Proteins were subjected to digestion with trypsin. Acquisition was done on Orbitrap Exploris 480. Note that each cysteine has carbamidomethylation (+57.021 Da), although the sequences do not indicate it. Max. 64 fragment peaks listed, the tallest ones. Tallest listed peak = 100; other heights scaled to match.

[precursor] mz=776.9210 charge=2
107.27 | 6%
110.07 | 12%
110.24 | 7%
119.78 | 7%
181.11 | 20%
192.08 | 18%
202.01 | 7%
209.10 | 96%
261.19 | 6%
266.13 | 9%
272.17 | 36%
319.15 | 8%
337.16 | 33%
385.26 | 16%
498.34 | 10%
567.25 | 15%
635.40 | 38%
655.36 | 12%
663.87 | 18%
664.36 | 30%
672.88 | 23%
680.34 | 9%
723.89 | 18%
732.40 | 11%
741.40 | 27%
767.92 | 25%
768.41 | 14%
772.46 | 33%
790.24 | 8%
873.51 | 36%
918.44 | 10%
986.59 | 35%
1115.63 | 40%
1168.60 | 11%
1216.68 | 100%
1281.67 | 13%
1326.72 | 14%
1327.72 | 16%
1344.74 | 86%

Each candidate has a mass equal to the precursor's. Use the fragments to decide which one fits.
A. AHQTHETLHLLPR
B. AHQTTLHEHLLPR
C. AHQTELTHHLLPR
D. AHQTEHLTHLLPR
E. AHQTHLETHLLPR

AHQTELTHHLLPR (C). Matched b and y ions per candidate: 14 for A, 14 for B, 19 for C, 16 for D and 14 for E.

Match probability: 99%
Fragment annotation:
1216.68,y10
209.10,b2
1344.74,y11
1115.63,y9
635.40,y5
873.51,y7
272.17,y2
986.59,y8
772.46,y6
337.16,b3
664.36,y11-NH3++
741.40,y12++
767.92,precursor-H2O++
672.88,y11++
181.11,a2
663.87,y11-H2O++
385.26,y3
1327.72,y11-NH3
567.25,b5
1326.72,y11-H2O
768.41,precursor-NH3++
1281.67,b11
110.07,imm. H
732.40,y12-H2O++
1168.60,b10
918.44,b8
498.34,y4
266.13,int HQ
680.34,b6
319.15,b3-H2O